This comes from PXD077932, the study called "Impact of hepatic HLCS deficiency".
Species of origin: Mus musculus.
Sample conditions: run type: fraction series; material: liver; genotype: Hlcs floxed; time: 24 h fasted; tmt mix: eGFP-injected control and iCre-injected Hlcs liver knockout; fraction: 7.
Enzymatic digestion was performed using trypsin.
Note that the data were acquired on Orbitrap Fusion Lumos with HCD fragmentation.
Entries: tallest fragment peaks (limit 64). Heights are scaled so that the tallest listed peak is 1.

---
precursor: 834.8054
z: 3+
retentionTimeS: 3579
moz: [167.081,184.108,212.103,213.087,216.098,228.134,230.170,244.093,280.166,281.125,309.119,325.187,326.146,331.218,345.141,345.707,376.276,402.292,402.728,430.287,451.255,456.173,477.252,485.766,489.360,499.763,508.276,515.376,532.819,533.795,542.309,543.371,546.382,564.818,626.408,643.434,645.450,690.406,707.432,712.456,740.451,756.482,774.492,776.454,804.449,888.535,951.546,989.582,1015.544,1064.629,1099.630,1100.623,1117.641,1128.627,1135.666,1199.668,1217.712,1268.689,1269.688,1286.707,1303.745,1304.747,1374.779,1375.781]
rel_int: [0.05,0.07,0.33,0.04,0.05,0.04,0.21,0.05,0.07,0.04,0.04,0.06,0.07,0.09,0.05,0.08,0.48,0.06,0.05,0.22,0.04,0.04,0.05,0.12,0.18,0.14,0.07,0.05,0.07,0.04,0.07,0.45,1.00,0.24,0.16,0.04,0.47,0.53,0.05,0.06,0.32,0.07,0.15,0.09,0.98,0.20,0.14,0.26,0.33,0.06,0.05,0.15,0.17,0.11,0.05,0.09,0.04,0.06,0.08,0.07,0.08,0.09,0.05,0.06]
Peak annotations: 376.276 y1, 489.360 y2, 546.382 y3, 645.450 y4, 774.492 y5, 888.535 y6, 989.582 y7, 1117.641 y8, 1303.745 y10, 1374.779 y11, 331.218 b1, 430.287 b2, 543.371 b3, 690.406 b4, 804.449 b5, 1015.544 b7, 1128.627 b8, 1199.668 b9, 1286.707 b10, 756.482 y5-H2O, 1099.630 y8-H2O, 1100.623 y8-NH3, 626.408 b4-CH4SO, 740.451 b5-CH4SO, 951.546 b7-CH4SO, 1064.629 b8-CH4SO, 1135.666 b9-CH4SO, 1268.689 b10-H2O, 402.292 a2, 515.376 a3, 776.454 a5, 184.108 int NP-CO, 212.103 int NP, 216.098 int TN, 228.134 int NI, 244.093 int NE, 325.187 int PNI, 326.146 int NPN, 345.141 int TNE, 230.170 intact tag, 1269.688 b10-H2O isotope, 1304.747 y10 isotope, 1375.781 y11 isotope
Plausible peptides:
1. (tmt)-TVLM(ox)NPNIASVQTNEVGLK(tmt)	high
Molecular formula: C103[13C]8H190N26[15N]2O34S; Calculated monoisotopic mass: 2501.3929 Da; Precursor mass error: +0.6 ppm; Matched intensity: 85%; Backbone bonds with an ion: 17 of 18; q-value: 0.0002; Protein: Carbamoyl-phosphate synthase [ammonia], mitochondrial (Cps1, Q8C196); Neutral mass: 2501.394 Da